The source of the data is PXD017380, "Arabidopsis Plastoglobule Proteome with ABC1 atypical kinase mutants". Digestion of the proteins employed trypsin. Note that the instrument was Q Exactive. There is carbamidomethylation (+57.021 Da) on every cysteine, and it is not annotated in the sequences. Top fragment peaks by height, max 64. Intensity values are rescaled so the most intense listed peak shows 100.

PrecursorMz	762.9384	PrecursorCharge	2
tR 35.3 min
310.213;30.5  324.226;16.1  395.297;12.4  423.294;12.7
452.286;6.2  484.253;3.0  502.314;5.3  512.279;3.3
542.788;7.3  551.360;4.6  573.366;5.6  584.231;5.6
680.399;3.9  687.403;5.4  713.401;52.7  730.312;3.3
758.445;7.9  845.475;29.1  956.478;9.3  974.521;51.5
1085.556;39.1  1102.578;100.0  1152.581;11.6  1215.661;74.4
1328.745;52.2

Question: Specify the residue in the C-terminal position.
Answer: Lysine, K.

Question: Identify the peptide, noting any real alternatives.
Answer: VPLIQESANAELLK (confident, 99%)

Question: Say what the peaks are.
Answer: b3 310.213, int(PLI) 324.226, b4 423.294, int(PLIQ) 452.286, y10-H2O++ 542.788, b5 551.360, y5 573.366, b6 680.399, y6 687.403, y13++ 713.401, y7 758.445, y8 845.475, y9 974.521, y10-NH3 1085.556, y10 1102.578, b11 1152.581, y11 1215.661, y12 1328.745

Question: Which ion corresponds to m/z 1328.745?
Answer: At m/z 1328.745: y12, corresponding to the last 12 residues (LIQESANAELLK), charge 1+.

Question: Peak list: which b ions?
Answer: b3, b4, b5, b6 and b11.

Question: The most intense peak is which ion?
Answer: The peak at m/z 1102.578 is y10: the last 10 residues (QESANAELLK), charge 1+.